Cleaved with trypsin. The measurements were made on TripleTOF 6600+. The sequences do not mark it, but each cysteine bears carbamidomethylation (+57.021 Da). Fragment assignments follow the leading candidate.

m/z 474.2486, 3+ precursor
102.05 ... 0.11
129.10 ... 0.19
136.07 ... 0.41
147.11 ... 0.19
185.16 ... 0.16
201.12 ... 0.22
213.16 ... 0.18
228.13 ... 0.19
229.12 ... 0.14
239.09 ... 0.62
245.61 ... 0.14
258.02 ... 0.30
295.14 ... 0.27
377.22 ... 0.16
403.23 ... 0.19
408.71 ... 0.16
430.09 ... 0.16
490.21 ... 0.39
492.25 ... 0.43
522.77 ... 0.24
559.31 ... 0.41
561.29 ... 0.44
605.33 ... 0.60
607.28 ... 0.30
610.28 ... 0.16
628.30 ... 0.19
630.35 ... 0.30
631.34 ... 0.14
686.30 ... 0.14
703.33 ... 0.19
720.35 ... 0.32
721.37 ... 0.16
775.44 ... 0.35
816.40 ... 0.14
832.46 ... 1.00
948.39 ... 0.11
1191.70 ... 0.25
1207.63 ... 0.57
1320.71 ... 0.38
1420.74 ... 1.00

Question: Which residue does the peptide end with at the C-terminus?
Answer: K, lysine.

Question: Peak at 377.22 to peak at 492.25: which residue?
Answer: The spacing comes out at 115.03. That corresponds to aspartate (D), residue mass 115.03.

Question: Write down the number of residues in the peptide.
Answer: It contains 13 residues.

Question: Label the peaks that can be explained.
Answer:
m/z 147.11: y1
m/z 377.22: y3
m/z 492.25: y4
m/z 605.33: y5
m/z 775.44: y7
m/z 832.46: y8
m/z 490.21: b4
m/z 245.61: b4(2+)
m/z 295.14: b5(2+)
m/z 703.33: b7
m/z 816.40: b8
m/z 408.71: b8(2+)
m/z 522.77: b10(2+)
m/z 129.10: y1-18
m/z 628.30: b6-18
m/z 686.30: b7-17
m/z 1420.74: precursor

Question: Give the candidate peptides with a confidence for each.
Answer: THHNVGGLLDVMK
Estimated probability: 99%
Alternatives: none close

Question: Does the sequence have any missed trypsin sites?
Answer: No missed cleavages.